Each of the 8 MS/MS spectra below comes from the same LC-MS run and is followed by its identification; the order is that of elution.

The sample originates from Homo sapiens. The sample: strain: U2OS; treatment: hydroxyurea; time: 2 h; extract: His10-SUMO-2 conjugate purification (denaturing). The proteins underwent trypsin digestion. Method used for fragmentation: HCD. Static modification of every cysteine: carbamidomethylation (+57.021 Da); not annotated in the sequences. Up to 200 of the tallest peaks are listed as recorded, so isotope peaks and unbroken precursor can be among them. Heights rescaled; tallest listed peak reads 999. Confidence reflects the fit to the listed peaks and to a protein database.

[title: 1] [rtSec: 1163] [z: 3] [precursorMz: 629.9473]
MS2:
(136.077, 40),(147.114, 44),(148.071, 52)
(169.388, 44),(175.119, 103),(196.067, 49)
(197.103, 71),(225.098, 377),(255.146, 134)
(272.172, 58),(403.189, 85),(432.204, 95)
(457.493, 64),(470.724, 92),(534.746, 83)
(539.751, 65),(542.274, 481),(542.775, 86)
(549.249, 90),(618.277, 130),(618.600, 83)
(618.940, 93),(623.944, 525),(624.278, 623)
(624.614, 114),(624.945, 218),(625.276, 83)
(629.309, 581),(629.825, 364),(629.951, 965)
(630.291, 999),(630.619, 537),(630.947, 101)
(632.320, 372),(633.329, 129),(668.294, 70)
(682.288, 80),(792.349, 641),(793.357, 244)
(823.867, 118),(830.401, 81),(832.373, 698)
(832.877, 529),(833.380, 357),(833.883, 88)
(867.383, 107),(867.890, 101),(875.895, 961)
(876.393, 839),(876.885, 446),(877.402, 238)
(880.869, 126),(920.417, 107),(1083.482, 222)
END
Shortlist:
1. HSHRTGEYQCSLCPR - 90%
Chemical formula: C76H118N28O25S2
Calculated mass: 1886.8264 Da
Bond coverage: 9 of 14
Measured neutral mass: 1886.820 Da
Peak assignments: 136.08 -> imm(Y) | 175.12 -> y1 | 197.10 -> a2 | 225.10 -> b2 | 255.15 -> y2-NH3 | 272.17 -> y2 | 403.19 -> b7²⁺ | 432.20 -> y3 | 623.94 -> parent-H2O³⁺ | 624.28 -> parent-H2O³⁺ iso1 | 624.61 -> parent-H2O³⁺ iso2 | 624.95 -> parent-H2O³⁺ iso3 | 629.95 -> parent³⁺ | 630.29 -> parent³⁺ iso1 | 632.32 -> y5 | 792.35 -> y6 | 793.36 -> y6 iso1 | 823.87 -> y13-NH3²⁺ | 832.37 -> y13²⁺ | 832.88 -> y13²⁺ iso1 | 833.38 -> y13²⁺ iso2 | 833.88 -> y13²⁺ iso3 | 867.38 -> y14-NH3²⁺ | 867.89 -> y14-NH3²⁺ iso1 | 875.90 -> y14²⁺ | 876.39 -> y14²⁺ iso1 | 920.42 -> y7

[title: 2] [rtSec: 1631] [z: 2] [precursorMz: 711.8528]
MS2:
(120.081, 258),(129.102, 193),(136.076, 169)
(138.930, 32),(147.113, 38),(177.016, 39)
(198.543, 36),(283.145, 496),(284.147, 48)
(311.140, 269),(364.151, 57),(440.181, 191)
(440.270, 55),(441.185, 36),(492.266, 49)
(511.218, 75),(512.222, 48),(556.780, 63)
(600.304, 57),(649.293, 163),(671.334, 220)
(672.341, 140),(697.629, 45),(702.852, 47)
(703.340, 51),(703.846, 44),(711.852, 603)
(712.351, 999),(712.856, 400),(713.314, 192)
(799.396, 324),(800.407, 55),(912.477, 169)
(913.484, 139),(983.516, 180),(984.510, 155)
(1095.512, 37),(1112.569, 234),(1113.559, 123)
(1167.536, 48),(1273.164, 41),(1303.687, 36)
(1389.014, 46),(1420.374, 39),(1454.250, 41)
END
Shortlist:
1. FYEALQACHRK - 99%
Chemical formula: C63H95N19O17S
Calculated mass: 1421.6874 Da
Bond coverage: 8 of 10
Measured neutral mass: 1421.691 Da
Peak assignments: 120.08 -> imm(F) | 129.10 -> y1-H2O | 136.08 -> imm(Y) | 147.11 -> y1 | 283.15 -> a2 | 284.15 -> a2 iso1 | 311.14 -> b2 | 364.15 -> int(YEA) | 440.18 -> b3 | 440.27 -> y3 | 441.19 -> b3 iso1 | 492.27 -> y8²⁺ | 511.22 -> b4 | 512.22 -> b4 iso1 | 556.78 -> y9²⁺ | 600.30 -> y4 | 671.33 -> y5 | 672.34 -> y5 iso1 | 702.85 -> parent-H2O²⁺ | 703.34 -> parent-NH3²⁺ | 703.85 -> parent-NH3²⁺ iso1 | 711.85 -> parent²⁺ | 712.35 -> parent²⁺ iso1 | 712.86 -> parent²⁺ iso2 | 799.40 -> y6 | 912.48 -> y7 | 913.48 -> y7 iso1 | 983.52 -> y8 | 1112.57 -> y9

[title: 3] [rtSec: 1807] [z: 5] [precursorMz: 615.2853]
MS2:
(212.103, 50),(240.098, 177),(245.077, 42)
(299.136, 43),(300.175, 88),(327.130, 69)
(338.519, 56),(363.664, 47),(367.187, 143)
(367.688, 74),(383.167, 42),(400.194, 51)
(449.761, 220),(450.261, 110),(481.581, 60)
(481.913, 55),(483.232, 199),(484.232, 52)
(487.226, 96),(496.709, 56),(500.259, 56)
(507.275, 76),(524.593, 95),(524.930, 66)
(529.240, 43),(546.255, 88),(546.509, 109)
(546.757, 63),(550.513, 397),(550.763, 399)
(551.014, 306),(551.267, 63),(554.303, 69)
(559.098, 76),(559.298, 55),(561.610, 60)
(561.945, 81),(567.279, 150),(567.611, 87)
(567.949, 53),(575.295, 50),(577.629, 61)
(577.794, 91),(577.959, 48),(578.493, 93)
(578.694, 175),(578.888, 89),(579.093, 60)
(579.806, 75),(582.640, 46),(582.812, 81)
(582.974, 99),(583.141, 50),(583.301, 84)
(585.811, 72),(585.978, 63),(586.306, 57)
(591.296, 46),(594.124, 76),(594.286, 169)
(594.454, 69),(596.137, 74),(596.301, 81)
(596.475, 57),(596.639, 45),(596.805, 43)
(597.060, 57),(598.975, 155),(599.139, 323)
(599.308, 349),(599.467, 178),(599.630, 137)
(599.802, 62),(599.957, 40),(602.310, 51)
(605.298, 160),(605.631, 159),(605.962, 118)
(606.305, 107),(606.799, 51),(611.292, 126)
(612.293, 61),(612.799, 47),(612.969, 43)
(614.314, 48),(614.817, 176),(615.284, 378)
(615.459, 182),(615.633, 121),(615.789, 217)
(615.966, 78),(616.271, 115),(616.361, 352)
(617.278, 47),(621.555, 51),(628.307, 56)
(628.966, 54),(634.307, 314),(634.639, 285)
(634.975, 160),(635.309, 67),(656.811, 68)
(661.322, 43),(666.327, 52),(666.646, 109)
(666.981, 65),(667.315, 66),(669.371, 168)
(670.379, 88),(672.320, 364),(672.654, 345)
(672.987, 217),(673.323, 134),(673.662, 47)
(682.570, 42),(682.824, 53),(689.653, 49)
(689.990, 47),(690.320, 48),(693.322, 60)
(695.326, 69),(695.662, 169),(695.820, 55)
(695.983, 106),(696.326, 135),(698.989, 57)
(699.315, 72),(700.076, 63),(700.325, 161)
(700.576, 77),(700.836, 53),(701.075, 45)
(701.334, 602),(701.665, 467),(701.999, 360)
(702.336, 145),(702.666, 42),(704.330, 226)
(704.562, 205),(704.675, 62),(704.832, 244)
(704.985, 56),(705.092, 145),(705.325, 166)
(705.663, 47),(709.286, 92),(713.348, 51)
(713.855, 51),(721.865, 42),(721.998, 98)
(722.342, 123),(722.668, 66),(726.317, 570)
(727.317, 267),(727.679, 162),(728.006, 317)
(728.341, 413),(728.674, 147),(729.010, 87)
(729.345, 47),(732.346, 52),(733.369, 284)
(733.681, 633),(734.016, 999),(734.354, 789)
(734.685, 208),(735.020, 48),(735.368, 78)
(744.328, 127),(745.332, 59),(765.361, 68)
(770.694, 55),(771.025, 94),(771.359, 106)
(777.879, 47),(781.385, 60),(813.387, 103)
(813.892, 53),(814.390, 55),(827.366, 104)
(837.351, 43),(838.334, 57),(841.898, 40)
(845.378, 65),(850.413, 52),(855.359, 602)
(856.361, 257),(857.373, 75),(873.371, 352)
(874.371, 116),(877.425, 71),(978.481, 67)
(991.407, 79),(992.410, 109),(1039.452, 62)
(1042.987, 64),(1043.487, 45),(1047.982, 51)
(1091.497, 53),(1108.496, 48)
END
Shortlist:
1. EQSRQDEPSNSNQEINSDDRRPQWR as its M+1 isotope - 85%
Chemical formula: C122H191N45O49
Calculated mass: 3070.3837 Da
Bond coverage: 12 of 24
Measured neutral mass: 3071.390 Da (M+1 peak)
Peak assignments: 240.10 -> b2-H2O | 299.14 -> int(PSN) | 300.18 -> y6³⁺ | 327.13 -> b3-H2O | 338.52 -> y7³⁺ | 363.66 -> b6-H2O²⁺ | 400.19 -> int(RQD) | 449.76 -> y6²⁺ | 450.26 -> y6²⁺ iso1 | 481.58 -> y11³⁺ | 481.91 -> y11³⁺ iso1 | 483.23 -> b4-H2O | 484.23 -> b4-H2O iso1 | 487.23 -> int(SRQD) | 500.26 -> int(QSRQ) | 507.28 -> y7²⁺ | 524.59 -> y12³⁺ | 524.93 -> y12³⁺ iso1 | 529.24 -> int(RQDE) | 546.26 -> y22⁵⁺ | 567.28 -> y13³⁺ | 567.61 -> y13³⁺ iso1 | 567.95 -> y13³⁺ iso2 | 605.30 -> y14³⁺ | 605.63 -> y14³⁺ iso1 | 605.96 -> y14³⁺ iso2 | 611.29 -> b5-H2O | 612.29 -> b5-H2O iso1 | 634.31 -> y15³⁺ | 634.64 -> y15³⁺ iso1 | 634.98 -> y15³⁺ iso2 | 635.31 -> y15³⁺ iso3 | 656.81 -> y10-NH3²⁺ | 672.32 -> y16³⁺ | 672.65 -> y16³⁺ iso1 | 672.99 -> y16³⁺ iso2 | 673.32 -> y16³⁺ iso3 | 701.33 -> y17³⁺ | 701.67 -> y17³⁺ iso1 | 702.00 -> y17³⁺ iso2 | 702.34 -> y17³⁺ iso3 | 713.35 -> y11-NH3²⁺ | 713.86 -> y11-NH3²⁺ iso1 | 721.87 -> y11²⁺ | 726.32 -> b6-H2O | 727.32 -> b6-H2O iso1 | 733.68 -> y18³⁺ | 734.02 -> y18³⁺ iso1 | 734.35 -> y18³⁺ iso2 | 734.69 -> y18³⁺ iso3 | 744.33 -> b6 | 745.33 -> b6 iso1 | 777.88 -> y12-NH3²⁺ | 841.90 -> y13-NH3²⁺ | 845.38 -> a7 | 850.41 -> y13²⁺ | 855.36 -> b7-H2O | 856.36 -> b7-H2O iso1 | 873.37 -> b7 | 874.37 -> b7 iso1 | 1039.45 -> b9-H2O | 1042.99 -> y17-NH3²⁺ | 1043.49 -> y17-NH3²⁺ iso1 | 1091.50 -> y18-NH3²⁺

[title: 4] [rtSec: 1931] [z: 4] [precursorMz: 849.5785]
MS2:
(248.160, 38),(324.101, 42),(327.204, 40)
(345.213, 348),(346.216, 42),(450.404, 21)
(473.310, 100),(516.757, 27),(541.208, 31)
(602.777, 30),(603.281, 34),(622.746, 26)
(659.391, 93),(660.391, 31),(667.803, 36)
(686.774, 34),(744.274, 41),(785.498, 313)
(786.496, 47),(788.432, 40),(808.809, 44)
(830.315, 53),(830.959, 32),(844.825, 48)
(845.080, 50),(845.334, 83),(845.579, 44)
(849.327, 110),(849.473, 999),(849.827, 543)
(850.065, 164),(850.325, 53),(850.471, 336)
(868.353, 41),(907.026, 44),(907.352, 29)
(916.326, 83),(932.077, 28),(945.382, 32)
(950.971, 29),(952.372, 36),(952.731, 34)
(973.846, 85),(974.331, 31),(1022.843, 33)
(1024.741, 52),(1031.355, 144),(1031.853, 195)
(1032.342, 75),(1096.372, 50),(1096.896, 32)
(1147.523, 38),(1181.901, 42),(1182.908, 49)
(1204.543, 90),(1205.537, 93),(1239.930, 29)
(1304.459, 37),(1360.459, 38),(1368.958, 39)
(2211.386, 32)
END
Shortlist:
1. YCSEHSVNEHEDGDGDDDEGDDEEWKPTK as its M+1 isotope - 90%
Chemical formula: C137H192N38O62S
Calculated mass: 3393.2760 Da
Bond coverage: 16 of 28
Measured neutral mass: 3394.285 Da (M+1 peak)
Peak assignments: 248.16 -> y2 | 324.10 -> b2 | 327.20 -> y3-H2O | 345.21 -> y3 | 346.22 -> y3 iso1 | 473.31 -> y4 | 516.76 -> y8²⁺ | 602.78 -> y10²⁺ | 603.28 -> y10²⁺ iso1 | 659.39 -> y5 | 660.39 -> y5 iso1 | 686.77 -> b11²⁺ | 744.27 -> b12²⁺ | 788.43 -> y6 | 830.32 -> b14²⁺ | 844.83 -> parent-H2O⁴⁺ | 845.08 -> parent-NH3⁴⁺ | 845.33 -> b7-H2O | 849.33 -> parent⁴⁺ | 868.35 -> y15²⁺ | 916.33 -> b16²⁺ | 945.38 -> y17-H2O²⁺ | 952.37 -> y25³⁺ | 973.85 -> b17²⁺ | 1022.84 -> b18-NH3²⁺ | 1031.36 -> b18²⁺ | 1031.85 -> b18²⁺ iso1 | 1147.52 -> y9 | 1181.90 -> b21²⁺ | 1204.54 -> y10 | 1205.54 -> y10 iso1

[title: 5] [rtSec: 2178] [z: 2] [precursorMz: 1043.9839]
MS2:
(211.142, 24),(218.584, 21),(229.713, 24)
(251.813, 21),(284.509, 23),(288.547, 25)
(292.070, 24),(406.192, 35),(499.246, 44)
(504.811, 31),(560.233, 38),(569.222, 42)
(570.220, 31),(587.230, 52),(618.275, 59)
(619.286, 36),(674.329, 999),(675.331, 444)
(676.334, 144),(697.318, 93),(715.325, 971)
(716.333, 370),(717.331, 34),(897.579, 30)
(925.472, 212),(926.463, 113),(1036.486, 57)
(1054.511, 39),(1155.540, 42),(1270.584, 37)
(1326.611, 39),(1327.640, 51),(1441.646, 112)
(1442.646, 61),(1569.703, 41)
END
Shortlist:
1. SISGTAQDGNTEPLPPDSGDK as its M+1 isotope - 90%
Chemical formula: C85H136N24O37
Calculated mass: 2084.9498 Da
Bond coverage: 9 of 20
Measured neutral mass: 2085.953 Da (M+1 peak)
Peak assignments: 406.19 -> y4 | 499.25 -> b6-H2O | 569.22 -> int(PPDSGD) | 570.22 -> int(PPDSGD) iso1 | 618.28 -> y6 | 697.32 -> y7-H2O | 715.33 -> y7 | 716.33 -> y7 iso1 | 717.33 -> y7 iso2 | 925.47 -> y9 | 1036.49 -> y10-H2O | 1054.51 -> y10 | 1155.54 -> y11 | 1326.61 -> y13 | 1441.65 -> y14 | 1442.65 -> y14 iso1 | 1569.70 -> y15

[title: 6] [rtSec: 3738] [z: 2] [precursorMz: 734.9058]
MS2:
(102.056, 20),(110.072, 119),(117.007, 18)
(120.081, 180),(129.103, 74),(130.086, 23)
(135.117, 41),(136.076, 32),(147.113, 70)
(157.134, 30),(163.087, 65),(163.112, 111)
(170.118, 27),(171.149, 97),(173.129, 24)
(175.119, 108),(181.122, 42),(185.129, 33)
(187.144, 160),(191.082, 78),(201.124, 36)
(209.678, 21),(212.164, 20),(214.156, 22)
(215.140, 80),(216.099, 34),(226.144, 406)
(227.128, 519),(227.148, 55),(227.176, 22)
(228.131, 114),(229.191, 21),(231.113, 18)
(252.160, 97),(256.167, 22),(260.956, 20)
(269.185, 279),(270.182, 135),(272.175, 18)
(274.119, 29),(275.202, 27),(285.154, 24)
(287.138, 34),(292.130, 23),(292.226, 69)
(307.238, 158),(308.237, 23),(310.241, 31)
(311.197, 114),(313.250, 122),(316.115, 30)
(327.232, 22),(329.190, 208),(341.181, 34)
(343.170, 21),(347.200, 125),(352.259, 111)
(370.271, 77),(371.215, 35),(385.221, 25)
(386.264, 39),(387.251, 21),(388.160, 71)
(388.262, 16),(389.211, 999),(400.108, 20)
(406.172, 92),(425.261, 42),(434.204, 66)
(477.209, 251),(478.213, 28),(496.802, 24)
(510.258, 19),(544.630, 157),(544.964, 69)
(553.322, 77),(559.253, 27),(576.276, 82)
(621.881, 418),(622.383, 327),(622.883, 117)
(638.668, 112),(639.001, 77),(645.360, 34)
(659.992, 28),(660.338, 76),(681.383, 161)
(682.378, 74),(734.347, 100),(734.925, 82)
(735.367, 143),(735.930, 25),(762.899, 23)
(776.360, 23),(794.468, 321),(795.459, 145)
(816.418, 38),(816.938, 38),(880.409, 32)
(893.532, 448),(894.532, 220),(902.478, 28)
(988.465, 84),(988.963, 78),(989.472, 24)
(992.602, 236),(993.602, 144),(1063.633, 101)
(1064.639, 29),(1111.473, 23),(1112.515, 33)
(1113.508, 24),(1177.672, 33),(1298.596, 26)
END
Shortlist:
1. [+43.0058]-FTNAVVLQQHIR - 99%
Chemical formula: C65H105N21O18
Calculated mass: 1467.7946 Da
Bond coverage: 10 of 11
Measured neutral mass: 1467.797 Da
Peak assignments: 110.07 -> imm(H) | 120.08 -> imm(F) | 163.09 -> a1 | 175.12 -> y1 | 191.08 -> b1 | 270.18 -> int(AVV) | 274.12 -> b2-H2O | 285.15 -> int(NAV) | 292.13 -> b2 | 388.16 -> b3-H2O | 406.17 -> b3 | 425.26 -> y3 | 477.21 -> b4 | 478.21 -> b4 iso1 | 496.80 -> y8²⁺ | 553.32 -> y4 | 559.25 -> b5-NH3 | 576.28 -> b5 | 681.38 -> y5 | 794.47 -> y6 | 893.53 -> y7 | 894.53 -> y7 iso1 | 992.60 -> y8 | 993.60 -> y8 iso1 | 1063.63 -> y9 | 1064.64 -> y9 iso1 | 1177.67 -> y10

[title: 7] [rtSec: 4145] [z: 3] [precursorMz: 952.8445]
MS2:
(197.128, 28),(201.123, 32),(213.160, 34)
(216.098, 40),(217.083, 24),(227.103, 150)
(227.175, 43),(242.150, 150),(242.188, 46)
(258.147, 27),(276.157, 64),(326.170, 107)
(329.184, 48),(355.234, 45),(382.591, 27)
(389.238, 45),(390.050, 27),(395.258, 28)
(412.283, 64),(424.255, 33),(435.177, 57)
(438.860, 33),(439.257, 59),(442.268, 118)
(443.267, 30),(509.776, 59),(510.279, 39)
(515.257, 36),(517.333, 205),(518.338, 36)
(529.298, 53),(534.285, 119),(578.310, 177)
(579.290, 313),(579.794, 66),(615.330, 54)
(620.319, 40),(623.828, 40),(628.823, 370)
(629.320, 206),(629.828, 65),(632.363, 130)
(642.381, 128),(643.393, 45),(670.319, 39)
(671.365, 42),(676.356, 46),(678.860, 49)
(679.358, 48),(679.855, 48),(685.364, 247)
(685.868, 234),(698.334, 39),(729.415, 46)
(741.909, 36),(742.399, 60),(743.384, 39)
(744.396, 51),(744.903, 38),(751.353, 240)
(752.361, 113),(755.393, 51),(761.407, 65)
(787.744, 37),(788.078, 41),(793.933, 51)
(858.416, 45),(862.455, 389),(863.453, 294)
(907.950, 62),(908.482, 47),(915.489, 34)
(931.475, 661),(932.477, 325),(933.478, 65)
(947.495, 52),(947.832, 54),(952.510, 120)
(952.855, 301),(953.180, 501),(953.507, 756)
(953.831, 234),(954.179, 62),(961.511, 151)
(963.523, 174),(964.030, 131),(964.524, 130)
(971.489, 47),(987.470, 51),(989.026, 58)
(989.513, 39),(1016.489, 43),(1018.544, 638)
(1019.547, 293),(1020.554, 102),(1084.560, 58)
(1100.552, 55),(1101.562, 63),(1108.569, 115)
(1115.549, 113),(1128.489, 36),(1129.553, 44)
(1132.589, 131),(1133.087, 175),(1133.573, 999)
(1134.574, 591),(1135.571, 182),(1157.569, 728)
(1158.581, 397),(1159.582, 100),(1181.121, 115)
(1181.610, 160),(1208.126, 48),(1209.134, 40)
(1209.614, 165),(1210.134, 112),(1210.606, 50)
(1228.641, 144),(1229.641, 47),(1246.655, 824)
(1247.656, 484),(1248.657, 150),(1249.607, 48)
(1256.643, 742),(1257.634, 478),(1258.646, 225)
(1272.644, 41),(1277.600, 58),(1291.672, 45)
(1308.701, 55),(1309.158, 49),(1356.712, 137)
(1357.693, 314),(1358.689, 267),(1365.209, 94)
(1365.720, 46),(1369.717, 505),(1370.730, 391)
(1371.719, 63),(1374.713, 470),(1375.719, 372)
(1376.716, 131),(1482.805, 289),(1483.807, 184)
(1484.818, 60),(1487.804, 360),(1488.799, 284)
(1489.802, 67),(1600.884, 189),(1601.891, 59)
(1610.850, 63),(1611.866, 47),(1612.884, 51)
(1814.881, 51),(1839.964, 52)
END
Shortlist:
1. KLAESLSSDPEVLLQIDGVTEDKLEK - 99%
Chemical formula: C124H210N30O46
Calculated mass: 2855.5015 Da
Bond coverage: 21 of 25
Measured neutral mass: 2855.512 Da
Peak assignments: 201.12 -> int(SL) | 213.16 -> int(VL) | 217.08 -> int(ES) | 227.10 -> int(PE) | 227.18 -> int(LL) | 242.15 -> int(LQ) | 242.19 -> b2 | 258.15 -> y2-H2O | 276.16 -> y2 | 326.17 -> int(PEV) | 355.23 -> int(LLQ) | 389.24 -> y3 | 424.26 -> b4-H2O | 439.26 -> int(PEVL) | 442.27 -> b4 | 443.27 -> b4 iso1 | 509.78 -> y9²⁺ | 510.28 -> y9²⁺ iso1 | 517.33 -> y4 | 518.34 -> y4 iso1 | 529.30 -> b5 | 579.29 -> b11²⁺ | 579.79 -> b11²⁺ iso1 | 615.33 -> y5-NH3 | 620.32 -> b12-NH3²⁺ | 623.83 -> y11²⁺ | 628.82 -> b12²⁺ | 629.32 -> b12²⁺ iso1 | 632.36 -> y5 | 642.38 -> b6 | 676.36 -> b13-H2O²⁺ | 678.86 -> y12-H2O²⁺ | 679.36 -> y12-H2O²⁺ iso1 | 679.86 -> y12-H2O²⁺ iso2 | 685.36 -> b13²⁺ | 685.87 -> b13²⁺ iso1 | 729.42 -> b7 | 741.91 -> b14²⁺ | 743.38 -> y6-H2O | 744.40 -> y13²⁺ | 744.90 -> y13²⁺ iso1 | 761.41 -> y6 | 862.46 -> y7 | 863.45 -> y7 iso1 | 931.48 -> b9 | 932.48 -> b9 iso1 | 933.48 -> b9 iso2 | 961.51 -> y8 | 963.52 -> y17²⁺ | 964.03 -> y17²⁺ iso1 | 964.52 -> y17²⁺ iso2 | 989.03 -> b19-H2O²⁺ | 989.51 -> b19-NH3²⁺ | 1018.54 -> y9 | 1019.55 -> y9 iso1 | 1020.55 -> y9 iso2 | 1115.55 -> y10-H2O | 1133.57 -> y10 | 1134.57 -> y10 iso1 | 1135.57 -> y10 iso2 | 1157.57 -> b11 | 1158.58 -> b11 iso1 | 1159.58 -> b11 iso2 | 1208.13 -> y22²⁺ | 1228.64 -> y11-H2O | 1229.64 -> y11-H2O iso1 | 1246.66 -> y11 | 1247.66 -> y11 iso1 | 1248.66 -> y11 iso2 | 1256.64 -> b12 | 1272.64 -> y23²⁺ | 1356.71 -> y12-H2O | 1357.69 -> y12-NH3 | 1358.69 -> y12-NH3 iso1 | 1369.72 -> b13 | 1370.73 -> b13 iso1 | 1374.71 -> y12 | 1375.72 -> y12 iso1 | 1376.72 -> y12 iso2 | 1482.81 -> b14 | 1483.81 -> b14 iso1 | 1484.82 -> b14 iso2 | 1487.80 -> y13 | 1488.80 -> y13 iso1 | 1489.80 -> y13 iso2 | 1600.88 -> y14 | 1601.89 -> y14 iso1 | 1610.85 -> b15 | 1611.87 -> b15 iso1

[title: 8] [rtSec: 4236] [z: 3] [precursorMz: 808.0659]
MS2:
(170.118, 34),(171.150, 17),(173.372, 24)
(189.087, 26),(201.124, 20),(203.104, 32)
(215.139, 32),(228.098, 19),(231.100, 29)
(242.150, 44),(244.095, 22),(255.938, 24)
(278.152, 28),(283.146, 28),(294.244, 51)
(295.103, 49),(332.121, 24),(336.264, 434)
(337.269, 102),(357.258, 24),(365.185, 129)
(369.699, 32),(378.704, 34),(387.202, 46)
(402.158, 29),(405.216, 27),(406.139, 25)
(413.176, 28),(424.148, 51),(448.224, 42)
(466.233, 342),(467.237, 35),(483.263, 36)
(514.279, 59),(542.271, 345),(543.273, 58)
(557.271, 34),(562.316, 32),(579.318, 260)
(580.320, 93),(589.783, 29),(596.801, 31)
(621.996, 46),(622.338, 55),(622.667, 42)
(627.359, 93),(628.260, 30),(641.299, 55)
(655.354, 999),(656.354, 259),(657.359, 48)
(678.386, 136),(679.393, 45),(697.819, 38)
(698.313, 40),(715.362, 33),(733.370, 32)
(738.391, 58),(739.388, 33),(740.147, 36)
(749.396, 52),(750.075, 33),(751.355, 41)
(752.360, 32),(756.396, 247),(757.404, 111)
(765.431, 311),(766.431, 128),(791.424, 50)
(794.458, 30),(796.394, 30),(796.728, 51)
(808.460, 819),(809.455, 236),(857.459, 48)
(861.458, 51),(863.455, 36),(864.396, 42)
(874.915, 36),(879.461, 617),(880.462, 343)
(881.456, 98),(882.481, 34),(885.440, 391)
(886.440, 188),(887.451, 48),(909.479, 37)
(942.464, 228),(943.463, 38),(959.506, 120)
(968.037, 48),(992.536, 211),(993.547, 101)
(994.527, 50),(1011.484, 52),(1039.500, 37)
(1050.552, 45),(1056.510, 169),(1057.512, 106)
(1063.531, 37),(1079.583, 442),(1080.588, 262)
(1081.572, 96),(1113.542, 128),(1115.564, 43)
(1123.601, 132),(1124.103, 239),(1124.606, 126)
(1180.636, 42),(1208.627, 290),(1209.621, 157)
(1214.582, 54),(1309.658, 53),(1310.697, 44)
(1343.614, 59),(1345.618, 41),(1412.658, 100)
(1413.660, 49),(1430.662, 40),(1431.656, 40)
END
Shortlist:
1. [+43.0058]-DRNIITEGNGTESLNSVITSMK - 99%
Chemical formula: C98H168N30O39S
Calculated mass: 2421.1806 Da
Bond coverage: 17 of 21
Measured neutral mass: 2421.176 Da
Peak assignments: 189.09 -> int(TS) | 201.12 -> int(SL) | 203.10 -> int(TE-CO) | 215.14 -> int(IT) | 231.10 -> int(TE) | 278.15 -> y2 | 365.19 -> y3 | 369.70 -> b6-H2O²⁺ | 378.70 -> b6²⁺ | 448.22 -> y4-H2O | 466.23 -> y4 | 467.24 -> y4 iso1 | 542.27 -> b4 | 543.27 -> b4 iso1 | 557.27 -> b10²⁺ | 579.32 -> y5 | 580.32 -> y5 iso1 | 627.36 -> a5 | 655.35 -> b5 | 656.35 -> b5 iso1 | 657.36 -> b5 iso2 | 678.39 -> y6 | 679.39 -> y6 iso1 | 738.39 -> b6-H2O | 739.39 -> b6-H2O iso1 | 756.40 -> b6 | 757.40 -> b6 iso1 | 765.43 -> y7 | 766.43 -> y7 iso1 | 861.46 -> y8-H2O | 864.40 -> b16-NH3²⁺ | 879.46 -> y8 | 880.46 -> y8 iso1 | 885.44 -> b7 | 886.44 -> b7 iso1 | 887.45 -> b7 iso2 | 942.46 -> b8 | 943.46 -> b8 iso1 | 992.54 -> y9 | 993.55 -> y9 iso1 | 1039.50 -> b9-NH3 | 1056.51 -> b9 | 1057.51 -> b9 iso1 | 1079.58 -> y10 | 1080.59 -> y10 iso1 | 1113.54 -> b10 | 1208.63 -> y11 | 1209.62 -> y11 iso1 | 1214.58 -> b11 | 1309.66 -> y12 | 1343.61 -> b12 | 1412.66 -> b13-H2O | 1413.66 -> b13-H2O iso1 | 1430.66 -> b13 | 1431.66 -> b13 iso1